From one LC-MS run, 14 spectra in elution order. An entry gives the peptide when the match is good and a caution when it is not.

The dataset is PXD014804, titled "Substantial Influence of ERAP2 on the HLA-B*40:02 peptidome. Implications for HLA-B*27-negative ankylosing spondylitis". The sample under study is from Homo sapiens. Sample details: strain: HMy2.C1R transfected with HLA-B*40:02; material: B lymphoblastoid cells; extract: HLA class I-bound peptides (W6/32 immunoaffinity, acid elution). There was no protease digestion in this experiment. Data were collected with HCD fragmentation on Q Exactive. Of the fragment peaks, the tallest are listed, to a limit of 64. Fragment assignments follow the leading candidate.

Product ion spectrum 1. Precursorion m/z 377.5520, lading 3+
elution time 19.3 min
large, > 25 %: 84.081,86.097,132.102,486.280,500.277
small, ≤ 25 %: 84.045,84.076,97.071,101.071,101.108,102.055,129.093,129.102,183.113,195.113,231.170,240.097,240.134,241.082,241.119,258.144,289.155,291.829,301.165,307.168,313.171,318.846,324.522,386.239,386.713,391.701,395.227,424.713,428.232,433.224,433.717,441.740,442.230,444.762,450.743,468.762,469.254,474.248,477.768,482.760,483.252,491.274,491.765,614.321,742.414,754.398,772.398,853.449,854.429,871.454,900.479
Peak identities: nothing assigned
Leading candidate: no peptide assigned

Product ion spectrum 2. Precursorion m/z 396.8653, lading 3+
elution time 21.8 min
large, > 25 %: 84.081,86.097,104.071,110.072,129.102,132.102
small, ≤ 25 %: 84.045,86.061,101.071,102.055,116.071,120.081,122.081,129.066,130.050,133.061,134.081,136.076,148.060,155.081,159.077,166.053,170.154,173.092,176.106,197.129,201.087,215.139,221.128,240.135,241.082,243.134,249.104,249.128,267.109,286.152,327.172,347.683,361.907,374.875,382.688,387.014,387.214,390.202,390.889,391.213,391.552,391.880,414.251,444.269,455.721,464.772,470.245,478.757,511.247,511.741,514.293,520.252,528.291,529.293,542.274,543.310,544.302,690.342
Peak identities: nothing assigned
Leading candidate: not identified

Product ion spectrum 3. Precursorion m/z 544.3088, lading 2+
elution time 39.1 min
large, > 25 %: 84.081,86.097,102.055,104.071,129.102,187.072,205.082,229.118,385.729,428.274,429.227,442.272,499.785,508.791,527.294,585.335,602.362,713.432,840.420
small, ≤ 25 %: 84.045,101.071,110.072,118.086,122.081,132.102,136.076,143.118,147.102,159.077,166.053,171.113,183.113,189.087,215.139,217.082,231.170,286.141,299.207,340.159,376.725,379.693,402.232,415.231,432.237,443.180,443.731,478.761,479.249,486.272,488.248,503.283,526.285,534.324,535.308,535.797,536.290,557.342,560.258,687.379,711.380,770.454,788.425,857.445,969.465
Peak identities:
ion	m/z
y2 +DA	205.082
y5 +KGI	503.283
b4	486.272
b5 +V	585.335
b6 +K	713.432
b7 +G	770.454
b7++	385.729
b8++ +I	442.272
b9++ +D	499.785
y2-H2O	187.072
b7-H2O++	376.725
a5	557.342
precursor-H2O++	535.308
precursor-NH3++	535.797
int(GID)	286.141
int(KGI)	299.207
imm. E-H2O	84.045
imm. K-NH3	84.081
imm. L/I	86.097
imm. E	102.055
Leading candidate: REVTVKGIDA
Confidence: very likely, 95%
Competing matches: none found
Chemical formula: C46H82N14O16
Matched intensity: 42%
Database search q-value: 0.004
Taxon: Homo sapiens
Order not fixed by the main ion series: R1-T4

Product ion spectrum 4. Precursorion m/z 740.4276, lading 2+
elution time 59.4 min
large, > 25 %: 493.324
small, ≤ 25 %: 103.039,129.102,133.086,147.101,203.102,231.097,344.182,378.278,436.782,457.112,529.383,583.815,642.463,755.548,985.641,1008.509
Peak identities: nothing assigned
Leading candidate: unassigned

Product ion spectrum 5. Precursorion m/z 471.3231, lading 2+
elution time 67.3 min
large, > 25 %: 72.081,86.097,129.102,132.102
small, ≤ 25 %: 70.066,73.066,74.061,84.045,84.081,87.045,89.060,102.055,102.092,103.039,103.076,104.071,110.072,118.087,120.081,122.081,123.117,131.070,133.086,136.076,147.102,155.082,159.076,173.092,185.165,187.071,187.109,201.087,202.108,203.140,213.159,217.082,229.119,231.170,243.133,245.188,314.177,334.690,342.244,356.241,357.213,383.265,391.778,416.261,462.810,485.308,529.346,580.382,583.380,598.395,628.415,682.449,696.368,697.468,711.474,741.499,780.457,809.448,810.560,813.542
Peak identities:
ion	m/z
y1 +L	132.102
y2 +V	231.170
y7	813.542
b3 +KDI	357.213
b4 +K	485.308
b5 +I	598.395
b6 +I	711.474
b6++	356.241
y2-H2O	213.159
b5-H2O	580.382
precursor-NH3++	462.810
imm. V	72.081
imm. K-NH3	84.081
imm. L/I	86.097
Leading candidate: KDIKIIVL
Confidence: long shot, 35%
Competing matches: KEVKLIVL, long shot, 25%; KLGVSLLVI, long shot, 25%; KLTAALIVL, long shot, 5%
More than one peptide fits the precursor and some of the fragments.

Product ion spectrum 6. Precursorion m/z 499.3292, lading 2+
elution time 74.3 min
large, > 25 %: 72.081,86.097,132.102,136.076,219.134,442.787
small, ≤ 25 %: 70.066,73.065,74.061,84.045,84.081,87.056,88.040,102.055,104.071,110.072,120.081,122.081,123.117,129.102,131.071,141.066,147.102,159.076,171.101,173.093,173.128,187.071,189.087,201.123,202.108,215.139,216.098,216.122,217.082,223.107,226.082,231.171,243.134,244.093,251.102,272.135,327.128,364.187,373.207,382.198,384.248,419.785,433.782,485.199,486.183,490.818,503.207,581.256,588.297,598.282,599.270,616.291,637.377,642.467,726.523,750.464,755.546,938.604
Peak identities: nothing assigned
Leading candidate: no peptide assigned

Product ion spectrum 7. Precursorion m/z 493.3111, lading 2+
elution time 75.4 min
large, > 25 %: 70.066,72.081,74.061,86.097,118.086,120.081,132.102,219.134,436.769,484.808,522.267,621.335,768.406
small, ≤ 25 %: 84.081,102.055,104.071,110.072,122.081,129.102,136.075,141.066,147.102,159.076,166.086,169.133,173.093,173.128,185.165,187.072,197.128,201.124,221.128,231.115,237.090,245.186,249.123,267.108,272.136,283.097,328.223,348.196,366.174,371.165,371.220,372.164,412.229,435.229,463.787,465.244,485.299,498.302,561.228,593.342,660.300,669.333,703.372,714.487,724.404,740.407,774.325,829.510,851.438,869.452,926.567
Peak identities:
ion	m/z
y1 +L	132.102
y2 +L	245.186
y6	714.487
y7 +D	829.510
b2 +RD	272.136
b4 +LI	498.302
b6++ +SR	371.220
b6-NH3	724.404
imm. L/I	86.097
Leading candidate: RDLISRLL
Confidence: likely, 70%
Competing matches: something unlisted, long shot, 30%
Likely co-fragmented peptide: HEVVGVFTV [z=2] - y1 118.086, y2 219.134, b2 267.108, b3 366.174, b4 465.244, b5 522.267, b6 621.335, b7 768.406, b8 869.452

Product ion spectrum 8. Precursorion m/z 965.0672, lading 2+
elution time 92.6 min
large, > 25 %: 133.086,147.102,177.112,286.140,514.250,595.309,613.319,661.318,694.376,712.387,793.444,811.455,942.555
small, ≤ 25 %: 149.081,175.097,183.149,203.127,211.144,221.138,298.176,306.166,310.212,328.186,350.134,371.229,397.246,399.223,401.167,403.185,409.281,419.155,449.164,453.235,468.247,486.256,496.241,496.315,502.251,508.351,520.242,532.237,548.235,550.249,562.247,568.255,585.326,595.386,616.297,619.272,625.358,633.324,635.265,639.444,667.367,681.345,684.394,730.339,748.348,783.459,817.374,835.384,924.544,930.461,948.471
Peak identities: nothing assigned
Leading candidate: no peptide assigned

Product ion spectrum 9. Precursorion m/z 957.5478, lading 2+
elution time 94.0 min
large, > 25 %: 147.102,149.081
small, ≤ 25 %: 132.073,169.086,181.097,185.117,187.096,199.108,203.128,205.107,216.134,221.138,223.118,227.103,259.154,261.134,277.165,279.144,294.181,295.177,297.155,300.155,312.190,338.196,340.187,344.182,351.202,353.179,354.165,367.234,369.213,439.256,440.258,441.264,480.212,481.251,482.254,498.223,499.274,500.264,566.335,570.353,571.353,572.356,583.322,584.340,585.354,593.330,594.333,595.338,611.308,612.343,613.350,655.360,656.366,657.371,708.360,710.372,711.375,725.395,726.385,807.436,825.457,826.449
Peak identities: nothing assigned
Leading candidate: not identified

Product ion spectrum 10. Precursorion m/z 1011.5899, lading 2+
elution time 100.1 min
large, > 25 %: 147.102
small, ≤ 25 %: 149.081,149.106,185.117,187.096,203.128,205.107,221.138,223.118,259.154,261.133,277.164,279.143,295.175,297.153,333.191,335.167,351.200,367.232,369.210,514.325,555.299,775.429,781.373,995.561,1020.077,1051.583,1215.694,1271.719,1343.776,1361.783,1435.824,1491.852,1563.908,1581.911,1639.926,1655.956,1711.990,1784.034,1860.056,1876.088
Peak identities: nothing assigned
Leading candidate: none found

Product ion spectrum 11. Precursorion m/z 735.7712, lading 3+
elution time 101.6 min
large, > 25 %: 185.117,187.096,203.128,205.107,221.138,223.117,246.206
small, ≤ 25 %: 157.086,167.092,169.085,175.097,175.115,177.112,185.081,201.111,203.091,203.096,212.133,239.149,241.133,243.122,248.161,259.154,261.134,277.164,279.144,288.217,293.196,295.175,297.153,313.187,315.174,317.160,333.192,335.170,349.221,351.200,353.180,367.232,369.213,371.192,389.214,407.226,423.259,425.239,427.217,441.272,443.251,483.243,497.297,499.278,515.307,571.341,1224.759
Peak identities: nothing assigned
Leading candidate: no confident match

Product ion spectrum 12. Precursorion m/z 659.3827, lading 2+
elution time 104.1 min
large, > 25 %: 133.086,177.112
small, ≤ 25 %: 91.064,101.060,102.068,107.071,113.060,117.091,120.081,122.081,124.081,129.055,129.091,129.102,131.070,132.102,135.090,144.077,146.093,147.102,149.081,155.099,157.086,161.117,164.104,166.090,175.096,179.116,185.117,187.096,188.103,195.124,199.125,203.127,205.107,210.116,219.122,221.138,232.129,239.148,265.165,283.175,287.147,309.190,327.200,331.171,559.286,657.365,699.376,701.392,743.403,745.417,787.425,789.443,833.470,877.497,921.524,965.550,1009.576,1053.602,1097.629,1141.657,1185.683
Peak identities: nothing assigned
Leading candidate: not identified

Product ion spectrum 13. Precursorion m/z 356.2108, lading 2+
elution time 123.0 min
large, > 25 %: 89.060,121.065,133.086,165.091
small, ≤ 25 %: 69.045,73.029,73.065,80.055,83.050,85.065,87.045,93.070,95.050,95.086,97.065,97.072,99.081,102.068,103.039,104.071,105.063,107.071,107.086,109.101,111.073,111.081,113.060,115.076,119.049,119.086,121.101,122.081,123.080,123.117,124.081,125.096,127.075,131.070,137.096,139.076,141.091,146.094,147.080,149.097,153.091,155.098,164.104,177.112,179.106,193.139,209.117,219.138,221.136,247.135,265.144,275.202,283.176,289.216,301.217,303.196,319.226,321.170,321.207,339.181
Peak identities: nothing assigned
Leading candidate: unassigned

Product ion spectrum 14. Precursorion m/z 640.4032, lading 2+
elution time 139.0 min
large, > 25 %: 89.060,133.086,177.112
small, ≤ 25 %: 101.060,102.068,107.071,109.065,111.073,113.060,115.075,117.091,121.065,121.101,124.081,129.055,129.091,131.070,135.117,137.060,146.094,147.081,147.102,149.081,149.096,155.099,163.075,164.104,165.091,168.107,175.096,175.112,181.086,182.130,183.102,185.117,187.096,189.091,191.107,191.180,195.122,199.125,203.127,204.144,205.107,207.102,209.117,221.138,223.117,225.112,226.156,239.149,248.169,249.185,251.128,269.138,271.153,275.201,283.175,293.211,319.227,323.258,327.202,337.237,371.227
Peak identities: nothing assigned
Leading candidate: not identified